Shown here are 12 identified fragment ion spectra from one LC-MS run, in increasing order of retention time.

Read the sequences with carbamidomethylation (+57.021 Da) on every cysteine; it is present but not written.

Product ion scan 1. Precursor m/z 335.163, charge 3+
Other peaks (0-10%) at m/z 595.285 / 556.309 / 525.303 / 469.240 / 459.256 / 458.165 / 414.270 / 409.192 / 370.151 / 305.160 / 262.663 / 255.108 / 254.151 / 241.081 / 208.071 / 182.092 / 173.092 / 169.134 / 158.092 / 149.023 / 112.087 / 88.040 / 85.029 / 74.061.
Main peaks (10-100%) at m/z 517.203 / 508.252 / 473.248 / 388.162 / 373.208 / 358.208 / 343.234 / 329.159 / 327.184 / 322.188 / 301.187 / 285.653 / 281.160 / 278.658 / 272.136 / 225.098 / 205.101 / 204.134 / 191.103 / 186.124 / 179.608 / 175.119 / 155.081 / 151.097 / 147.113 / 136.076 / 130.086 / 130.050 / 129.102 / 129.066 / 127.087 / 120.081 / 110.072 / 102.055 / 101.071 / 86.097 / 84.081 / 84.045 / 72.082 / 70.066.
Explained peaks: 175.119 y1 +R, 322.188 y2 +F, 508.252 y4 +GE, 595.285 y5 +S, 272.136 b2 +DR, 409.192 b3 +H, 205.101 b3++, 158.092 y1-NH3, 305.160 y2-NH3, 255.108 b2-NH3, 88.040 a1, 329.159 p-H2O+++, 84.045 E-H2O immonium, 102.055 E immonium, 110.072 H immonium, 112.087 R-NH3 immonium, 120.081 F immonium
Candidate: DRHSGEFR (prob. 0.90)
Elemental formula: C41H62N16O14 | Theoretical neutral mass: 1002.4631 Da | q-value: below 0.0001 | Order not fixed by the main ion series: D1-R2, G5-E6
Looks chimeric with: SHYEEGPGK, 3+, precursor 335.15. Ions: 147.113 y1, 204.134 y2, 225.098 b2, 301.187 y3, 358.208 y4, 388.162 b3, 517.203 b4

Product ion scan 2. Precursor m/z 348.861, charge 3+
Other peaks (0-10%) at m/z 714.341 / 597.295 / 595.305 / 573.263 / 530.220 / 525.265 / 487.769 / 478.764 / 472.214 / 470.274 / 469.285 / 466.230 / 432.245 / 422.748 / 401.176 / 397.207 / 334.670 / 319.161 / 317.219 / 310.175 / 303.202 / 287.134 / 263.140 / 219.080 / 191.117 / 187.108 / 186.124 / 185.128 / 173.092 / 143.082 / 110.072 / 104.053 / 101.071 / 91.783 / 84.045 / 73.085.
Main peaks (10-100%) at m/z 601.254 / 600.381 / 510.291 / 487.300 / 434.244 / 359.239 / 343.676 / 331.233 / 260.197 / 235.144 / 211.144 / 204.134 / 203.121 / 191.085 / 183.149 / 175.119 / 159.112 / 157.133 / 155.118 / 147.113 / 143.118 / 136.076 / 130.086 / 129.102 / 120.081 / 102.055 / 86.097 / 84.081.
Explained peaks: 147.113 y1 +K, 260.197 y2 +I, 331.233 y3 +A, 422.748 y7++, 472.214 b4, 601.254 b5 +E, 714.341 b6 +L, 129.102 y1-H2O, 130.086 y1-NH3, 173.092 a2, 573.263 a5, 401.176 ERD internal, 530.220 ERDE internal, 84.045 E-H2O immonium, 84.081 K-NH3 immonium, 86.097 L/I immonium, 102.055 E immonium
Candidate: AERDELAIK (prob. 0.99)
Elemental formula: C44H77N13O16 | Theoretical neutral mass: 1043.5611 Da | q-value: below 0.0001 | Order not fixed by the main ion series: A1-E2, R3-D4

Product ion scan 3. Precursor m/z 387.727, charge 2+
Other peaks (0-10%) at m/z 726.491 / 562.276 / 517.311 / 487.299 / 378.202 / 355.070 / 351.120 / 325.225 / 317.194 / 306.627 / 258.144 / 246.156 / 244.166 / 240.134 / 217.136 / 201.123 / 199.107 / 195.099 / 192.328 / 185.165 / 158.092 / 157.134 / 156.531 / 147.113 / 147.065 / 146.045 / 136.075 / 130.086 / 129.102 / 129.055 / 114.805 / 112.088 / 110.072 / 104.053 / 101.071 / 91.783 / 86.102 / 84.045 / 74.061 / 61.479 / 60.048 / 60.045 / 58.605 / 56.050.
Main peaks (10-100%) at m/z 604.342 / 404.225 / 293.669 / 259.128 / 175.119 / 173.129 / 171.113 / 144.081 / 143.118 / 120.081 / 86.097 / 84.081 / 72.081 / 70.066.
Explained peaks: 175.119 y1 +R, 246.156 y2 +A, 317.194 y3 +A, 404.225 y4 +S, 517.311 y5 +L, 604.342 y6 +S, 171.113 b2 +GL, 258.144 b3 +S, 158.092 y1-NH3, 293.669 y6-H2O++, 240.134 b3-H2O, 143.118 a2, 173.129 LS-CO internal, 201.123 LS internal, 60.045 S immonium, 86.097 L/I immonium, 112.088 R-NH3 immonium
Candidate: GLSLSAAR (prob. 0.99)
Elemental formula: C32H59N11O11 | Theoretical neutral mass: 773.4396 Da | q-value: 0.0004 | Order not fixed by the main ion series: G1-L2

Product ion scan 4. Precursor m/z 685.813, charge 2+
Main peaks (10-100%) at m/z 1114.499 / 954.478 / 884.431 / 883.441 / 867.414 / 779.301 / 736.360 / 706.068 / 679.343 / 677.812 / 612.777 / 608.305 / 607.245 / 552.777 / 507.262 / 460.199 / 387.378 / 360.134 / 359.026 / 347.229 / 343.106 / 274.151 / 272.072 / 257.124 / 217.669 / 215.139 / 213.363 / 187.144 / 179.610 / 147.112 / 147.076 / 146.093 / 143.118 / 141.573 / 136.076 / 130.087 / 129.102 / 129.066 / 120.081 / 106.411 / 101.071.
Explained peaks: 147.112 y1 +K, 347.229 y3 +TV, 507.262 y4 +C, 608.305 y5 +T, 679.343 y6 +A, 736.360 y7 +G, 883.441 y8 +F, 954.478 y9 +A, 1114.499 y10 +C, 129.066 b2 +GA, 257.124 b3 +Q, 129.102 y1-H2O, 130.087 y1-NH3, 612.777 y11-H2O++, 101.071 a2, 360.134 AQC internal, 120.081 F immonium
Candidate: GAQCAFGATCTVK (prob. 0.99)
Elemental formula: C56H91N17O19S2 | Theoretical neutral mass: 1369.6119 Da | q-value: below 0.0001 | Order not fixed by the main ion series: G1-A2, T11-V12

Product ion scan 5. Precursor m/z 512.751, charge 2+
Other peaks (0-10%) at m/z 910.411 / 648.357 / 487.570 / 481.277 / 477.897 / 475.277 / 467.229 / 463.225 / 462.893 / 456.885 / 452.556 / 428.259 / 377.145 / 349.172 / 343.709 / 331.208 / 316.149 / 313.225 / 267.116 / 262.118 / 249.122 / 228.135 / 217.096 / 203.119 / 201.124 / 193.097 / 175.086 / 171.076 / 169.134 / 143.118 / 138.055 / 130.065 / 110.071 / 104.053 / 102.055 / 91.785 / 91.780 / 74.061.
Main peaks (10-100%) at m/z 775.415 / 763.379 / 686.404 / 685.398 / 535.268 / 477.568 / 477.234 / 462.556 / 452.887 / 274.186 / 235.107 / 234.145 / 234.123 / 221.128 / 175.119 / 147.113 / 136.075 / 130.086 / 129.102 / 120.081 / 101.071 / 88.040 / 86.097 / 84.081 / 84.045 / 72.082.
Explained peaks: 147.113 y1 +K, 234.145 y2 +S, 349.172 y3 +D, 535.268 y5 +SV, 648.357 y6 +I, 763.379 y7 +D, 262.118 b2 +NF, 377.145 b3 +D, 129.102 y1-H2O, 130.086 y1-NH3, 234.123 a2, 316.149 DIS internal, 72.082 V immonium, 84.081 K-NH3 immonium, 86.097 L/I immonium, 88.040 D immonium, 120.081 F immonium
Candidate: NFDISVDSK (prob. 0.99)
Elemental formula: C44H69N11O17 | Theoretical neutral mass: 1023.4873 Da | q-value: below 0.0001 | Order not fixed by the main ion series: N1-F2, S5-V6

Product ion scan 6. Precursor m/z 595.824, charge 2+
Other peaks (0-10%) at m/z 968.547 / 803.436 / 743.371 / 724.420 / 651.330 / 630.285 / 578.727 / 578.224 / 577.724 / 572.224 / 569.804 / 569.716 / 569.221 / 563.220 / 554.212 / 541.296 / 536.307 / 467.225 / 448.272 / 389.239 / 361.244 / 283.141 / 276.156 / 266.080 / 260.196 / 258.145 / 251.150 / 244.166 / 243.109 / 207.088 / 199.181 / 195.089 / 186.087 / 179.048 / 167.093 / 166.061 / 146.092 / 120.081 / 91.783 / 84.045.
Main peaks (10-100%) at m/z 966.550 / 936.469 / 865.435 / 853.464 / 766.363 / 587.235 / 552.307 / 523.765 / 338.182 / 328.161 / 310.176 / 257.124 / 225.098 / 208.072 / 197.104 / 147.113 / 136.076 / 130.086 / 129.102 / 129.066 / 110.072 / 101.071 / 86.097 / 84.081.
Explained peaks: 147.113 y1 +K, 260.196 y2 +L, 361.244 y3 +T, 448.272 y4 +S, 724.420 y6 +YL, 853.464 y7 +E, 966.550 y8 +L, 552.307 y9++ +H, 225.098 b2 +SH, 338.182 b3 +L, 467.225 b4 +E, 630.285 b5 +Y, 743.371 b6 +L, 129.102 y1-H2O, 130.086 y1-NH3, 207.088 b2-H2O, 197.104 a2, 251.150 HL internal, 84.045 E-H2O immonium, 84.081 K-NH3 immonium, 86.097 L/I immonium, 110.072 H immonium, 136.076 Y immonium
Candidate: SHLEYLSTLK (prob. 0.99)
Elemental formula: C54H87N13O17 | Theoretical neutral mass: 1189.6343 Da | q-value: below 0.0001 | Order not fixed by the main ion series: none

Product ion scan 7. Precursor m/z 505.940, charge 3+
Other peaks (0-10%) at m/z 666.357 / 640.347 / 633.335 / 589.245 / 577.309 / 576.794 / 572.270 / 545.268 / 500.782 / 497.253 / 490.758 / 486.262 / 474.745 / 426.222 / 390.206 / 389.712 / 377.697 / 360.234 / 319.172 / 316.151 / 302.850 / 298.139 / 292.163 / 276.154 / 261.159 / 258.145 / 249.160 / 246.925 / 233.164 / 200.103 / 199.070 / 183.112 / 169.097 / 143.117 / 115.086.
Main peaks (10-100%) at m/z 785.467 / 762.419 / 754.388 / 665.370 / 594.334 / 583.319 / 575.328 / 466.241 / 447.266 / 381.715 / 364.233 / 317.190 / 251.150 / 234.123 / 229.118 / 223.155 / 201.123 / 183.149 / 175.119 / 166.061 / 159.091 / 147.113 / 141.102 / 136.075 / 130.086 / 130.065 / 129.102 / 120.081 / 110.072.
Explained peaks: 147.113 y1 +K, 360.234 y3 +GR, 447.266 y4 +S, 594.334 y5 +F, 665.370 y6 +A, 762.419 y7 +P, 381.715 y7++, 576.794 y10++ +FEN, 633.335 y11++ +L, 251.150 b2 +LH, 364.233 b3 +L, 640.347 b5 +FE, 754.388 b6 +N, 377.697 b6++, 426.222 b7++ +P, 129.102 y1-H2O, 130.086 y1-NH3, 577.309 y5-NH3, 223.155 a2, 141.102 PA-CO internal, 169.097 PA internal, 233.164 LF-CO internal, 261.159 LF internal, 110.072 H immonium, 120.081 F immonium
Candidate: LHLFENPAFSGRK (prob. 0.99)
Elemental formula: C70H106N20O18 | Theoretical neutral mass: 1514.7994 Da | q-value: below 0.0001 | Order not fixed by the main ion series: L1-H2, F4-E5, G11-R12

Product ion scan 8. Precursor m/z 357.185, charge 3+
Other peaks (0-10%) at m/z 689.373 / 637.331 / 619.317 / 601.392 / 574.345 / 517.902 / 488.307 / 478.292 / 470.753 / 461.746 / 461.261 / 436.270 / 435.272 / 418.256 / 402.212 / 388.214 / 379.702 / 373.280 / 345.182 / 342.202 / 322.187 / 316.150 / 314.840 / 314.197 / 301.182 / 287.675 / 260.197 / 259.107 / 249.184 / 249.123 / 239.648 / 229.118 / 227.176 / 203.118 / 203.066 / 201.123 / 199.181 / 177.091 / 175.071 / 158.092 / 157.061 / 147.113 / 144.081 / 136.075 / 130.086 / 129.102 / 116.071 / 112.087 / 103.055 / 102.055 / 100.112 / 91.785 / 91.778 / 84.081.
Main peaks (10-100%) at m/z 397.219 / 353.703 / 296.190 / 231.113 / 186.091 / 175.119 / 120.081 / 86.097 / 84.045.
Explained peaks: 175.119 y1 +R, 478.292 y3 +FR, 239.648 y3++, 296.190 y4++ +I, 353.703 y5++ +D, 397.219 y6++ +S, 470.753 y7++ +F, 158.092 y1-NH3, 461.261 y3-NH3, 574.345 y4-NH3, 287.675 y4-NH3++, 689.373 y5-NH3, 388.214 y6-H2O++, 461.746 y7-H2O++, 259.107 b2-H2O, 102.055 a1, 249.123 a2, 175.071 SD-CO internal, 201.123 DI-CO internal, 203.066 SD internal, 229.118 DI internal, 316.150 SDI internal, 84.045 E-H2O immonium, 86.097 L/I immonium, 112.087 R-NH3 immonium, 120.081 F immonium
Candidate: EFSDIFRR (prob. 0.99)
Elemental formula: C48H72N14O14 | Theoretical neutral mass: 1068.5352 Da | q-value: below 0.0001 | Order not fixed by the main ion series: F6-R7

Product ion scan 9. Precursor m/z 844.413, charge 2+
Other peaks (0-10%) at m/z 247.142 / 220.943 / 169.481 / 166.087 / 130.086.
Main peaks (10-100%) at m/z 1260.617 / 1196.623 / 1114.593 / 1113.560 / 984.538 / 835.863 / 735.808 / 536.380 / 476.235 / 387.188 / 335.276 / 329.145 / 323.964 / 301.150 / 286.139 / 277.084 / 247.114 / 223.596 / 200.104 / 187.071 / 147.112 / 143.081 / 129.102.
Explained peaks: 147.112 y1 +K, 476.235 y4 +AEE, 984.538 y9, 1113.560 y10 +E, 1260.617 y11 +M[Oxidation], 143.081 b2 +AA, 200.104 b3 +G, 329.145 b4 +E, 129.102 y1-H2O, 130.086 y1-NH3, 387.188 y3-H2O, 1196.623 y11-CH4SO, 301.150 a4, 187.071 GE internal, 277.084 M[Oxidation]E internal, 286.139 GEV internal
Candidate: AAGEVM[Oxidation]EPANLLAEEK (prob. 0.99)
Elemental formula: C71H118N18O27S | Theoretical neutral mass: 1686.8135 Da | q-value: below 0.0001 | Order not fixed by the main ion series: P8-L12, A13-E15

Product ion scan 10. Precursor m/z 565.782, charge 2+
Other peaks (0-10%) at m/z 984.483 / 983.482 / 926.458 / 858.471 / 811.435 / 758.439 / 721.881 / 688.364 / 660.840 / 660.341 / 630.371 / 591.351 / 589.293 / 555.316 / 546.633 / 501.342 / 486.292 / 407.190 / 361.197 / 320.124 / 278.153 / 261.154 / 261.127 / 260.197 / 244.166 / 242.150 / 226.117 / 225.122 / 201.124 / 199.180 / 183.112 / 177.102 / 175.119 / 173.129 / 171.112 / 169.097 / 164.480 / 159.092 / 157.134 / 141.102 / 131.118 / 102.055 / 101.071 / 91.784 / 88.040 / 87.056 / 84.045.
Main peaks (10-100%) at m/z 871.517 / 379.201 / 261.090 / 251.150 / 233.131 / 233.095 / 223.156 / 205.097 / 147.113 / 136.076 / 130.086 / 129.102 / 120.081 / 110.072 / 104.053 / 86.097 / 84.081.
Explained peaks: 147.113 y1 +K, 278.153 y2 +M, 379.201 y3 +T, 591.351 y5 +IV, 811.435 y7 +GY, 926.458 y8 +D, 983.482 y9 +G, 205.097 b2 +FG, 320.124 b3 +D, 129.102 y1-H2O, 130.086 y1-NH3, 261.127 y2-NH3, 177.102 a2, 173.129 VT-CO internal, 183.112 VT-H2O internal, 201.124 VT internal, 233.095 TM internal, 84.081 K-NH3 immonium, 86.097 L/I immonium, 88.040 D immonium, 104.053 M immonium, 120.081 F immonium, 136.076 Y immonium, 984.483 y9 iso1
Candidate: FGDGYIVTMK (prob. 0.99)
Elemental formula: C52H79N11O15S | Theoretical neutral mass: 1129.5478 Da | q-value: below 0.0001 | Order not fixed by the main ion series: G4-Y5, I6-V7

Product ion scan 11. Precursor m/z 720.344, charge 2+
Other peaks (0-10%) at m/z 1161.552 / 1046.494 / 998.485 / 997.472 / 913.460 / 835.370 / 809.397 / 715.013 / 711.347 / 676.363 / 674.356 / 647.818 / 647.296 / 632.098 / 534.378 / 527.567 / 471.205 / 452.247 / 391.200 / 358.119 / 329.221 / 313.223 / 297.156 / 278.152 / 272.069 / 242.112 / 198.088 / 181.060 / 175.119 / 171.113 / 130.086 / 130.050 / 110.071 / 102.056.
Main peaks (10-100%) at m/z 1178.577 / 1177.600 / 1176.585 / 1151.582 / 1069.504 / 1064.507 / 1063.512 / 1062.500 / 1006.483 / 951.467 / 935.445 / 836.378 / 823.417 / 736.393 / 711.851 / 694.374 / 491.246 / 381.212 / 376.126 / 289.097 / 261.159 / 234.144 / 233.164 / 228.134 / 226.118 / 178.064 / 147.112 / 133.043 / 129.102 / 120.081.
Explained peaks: 147.112 y1 +K, 234.144 y2 +S, 381.212 y3 +F, 452.247 y4 +A, 694.374 y6 +EL, 823.417 y7 +E, 951.467 y8 +Q, 1151.582 y10 +SL, 289.097 b2 +CQ, 376.126 b3 +S, 129.102 y1-H2O, 130.086 y1-NH3, 676.363 y6-H2O, 272.069 b2-NH3, 358.119 b3-H2O, 471.205 b4-H2O, 133.043 a1, 102.056 E immonium, 120.081 F immonium
Candidate: CQSLQEELAFSK (prob. 0.99)
Elemental formula: C61H98N16O22S | Theoretical neutral mass: 1438.6762 Da | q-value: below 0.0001 | Order not fixed by the main ion series: C1-Q2, E7-L8

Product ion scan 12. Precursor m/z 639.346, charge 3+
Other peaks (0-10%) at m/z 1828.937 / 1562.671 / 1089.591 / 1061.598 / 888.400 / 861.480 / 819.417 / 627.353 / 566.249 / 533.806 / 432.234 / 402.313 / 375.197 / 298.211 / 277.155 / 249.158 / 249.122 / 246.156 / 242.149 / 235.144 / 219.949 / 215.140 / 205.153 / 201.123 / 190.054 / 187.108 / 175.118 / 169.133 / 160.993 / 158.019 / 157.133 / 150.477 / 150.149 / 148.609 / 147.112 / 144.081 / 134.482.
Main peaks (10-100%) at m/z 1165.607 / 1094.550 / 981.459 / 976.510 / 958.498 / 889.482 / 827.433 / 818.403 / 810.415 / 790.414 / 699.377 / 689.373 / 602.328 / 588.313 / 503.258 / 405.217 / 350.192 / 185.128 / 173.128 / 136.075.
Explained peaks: 175.118 y1 +R, 246.156 y2 +A, 375.197 y3 +E, 503.258 y4 +Q, 602.328 y5 +V, 699.377 y6 +P, 350.192 y6++, 827.433 y7 +Q, 627.353 b5, 790.414 b6 +Y, 889.482 b7 +V, 976.510 b8 +S, 1089.591 b9 +I, 810.415 y7-NH3, 405.217 y7-H2O++, 249.122 b4-NH3++, 958.498 b8-H2O, 215.140 a2, 861.480 a7, 1061.598 a9, 173.128 SI-CO internal, 187.108 VS internal, 201.123 SI internal, 242.149 IQ internal, 249.158 LY-CO internal, 277.155 LY internal, 136.075 Y immonium
Candidate: EIRDLYVSIQPVQEAR (prob. 0.99)
Elemental formula: C84H138N24O27 | Theoretical neutral mass: 1915.0163 Da | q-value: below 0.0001 | Order not fixed by the main ion series: E1-L5
Looks chimeric with: IALYETPTGWK, 2+, precursor 639.84. Ions: 147.112 y1, 185.128 b2, 298.211 b3, 588.313 y5, 818.403 y7, 1094.550 y9

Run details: Organism(s): Mus musculus. Retinal proteomes of inherited retinal degeneration mouse models were compared with age- and sex-matched wild-type mice to find shared disease pathways and possible drug targets in retinitis pigmentosa. This set holds the rd10 cohort reared in darkness to postnatal day 28, then moved to cyclic light and sampled at postnatal day 38, with 6 rd10 and 6 wild-type retinas analysed by data-dependent acquisition. Experimental condition: material: retina; genotype: wild type; health: healthy; time: postnatal day 38; setting: dark rearing to postnatal day 28, then cyclic light rearing for 9 days; sex: male. The protease used was trypsin. The instrument in this experiment was Q Exactive; ions were fragmented by HCD.